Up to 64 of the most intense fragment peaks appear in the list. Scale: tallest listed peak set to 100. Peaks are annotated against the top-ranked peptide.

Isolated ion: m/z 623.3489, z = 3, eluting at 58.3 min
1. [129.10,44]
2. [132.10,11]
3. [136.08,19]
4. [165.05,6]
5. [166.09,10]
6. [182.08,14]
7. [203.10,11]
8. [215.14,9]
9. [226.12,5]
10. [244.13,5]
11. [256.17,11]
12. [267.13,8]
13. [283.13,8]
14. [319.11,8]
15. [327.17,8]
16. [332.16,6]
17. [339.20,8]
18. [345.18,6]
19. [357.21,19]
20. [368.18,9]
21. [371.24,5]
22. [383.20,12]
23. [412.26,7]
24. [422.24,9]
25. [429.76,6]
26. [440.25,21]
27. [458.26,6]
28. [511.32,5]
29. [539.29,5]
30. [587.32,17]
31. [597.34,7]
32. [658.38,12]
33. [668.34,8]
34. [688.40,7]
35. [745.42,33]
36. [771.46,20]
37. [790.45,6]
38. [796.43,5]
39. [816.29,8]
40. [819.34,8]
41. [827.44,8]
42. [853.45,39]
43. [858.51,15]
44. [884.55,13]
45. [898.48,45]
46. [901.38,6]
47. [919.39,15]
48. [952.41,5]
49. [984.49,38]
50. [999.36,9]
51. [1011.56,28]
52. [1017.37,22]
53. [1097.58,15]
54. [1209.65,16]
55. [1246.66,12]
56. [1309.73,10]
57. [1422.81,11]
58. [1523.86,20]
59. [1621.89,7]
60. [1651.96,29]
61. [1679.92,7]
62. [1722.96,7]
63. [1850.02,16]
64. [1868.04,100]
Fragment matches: y1 +L (132.10), y4 +HGG (383.20), y6 +GV (539.29), y7 +E (668.34), y8 +K (796.43), y9 +G (853.45), y10 +M (984.49), y11 +L (1097.58), y13 +VL (1309.73), y14 +L (1422.81), y15 +T (1523.86), y16 +K (1651.96), b3 +TDK (345.18), b6 +TLV (658.38), b7 +L (771.46), b8 +L (884.55), b16 (1679.92), b3-H2O (327.17), precursor (1868.04), internal-DKTL (458.26)
Putative peptide: TDKTLVLLMGKEGVHGGL, 99%
Modifications: none
Calculated monoisotopic mass: 1867.0237 Da
Matched intensity: 41%
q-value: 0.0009
Organism: Homo sapiens
Measured neutral mass: 1867.025 Da
Order not shown by the fragments: T1-D2, G13-V14, H15-G16

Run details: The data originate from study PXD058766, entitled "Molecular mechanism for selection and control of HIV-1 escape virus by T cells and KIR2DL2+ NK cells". Species listed for the study: Homo sapiens and Human immunodeficiency virus 1. Sample conditions: strain: CD4.221-C*12:02; material: B lymphoblastoid cells; treatment: HIV-1 NL4-3 PolV472A infection; genotype: virus Pol V472A mutant; time: 3 days post infection; extract: HLA class I peptides (W6/32 immunoprecipitation); fraction: even fraction pool. The analysis was done without digesting the sample with a protease. Acquisition was done on Q Exactive HF.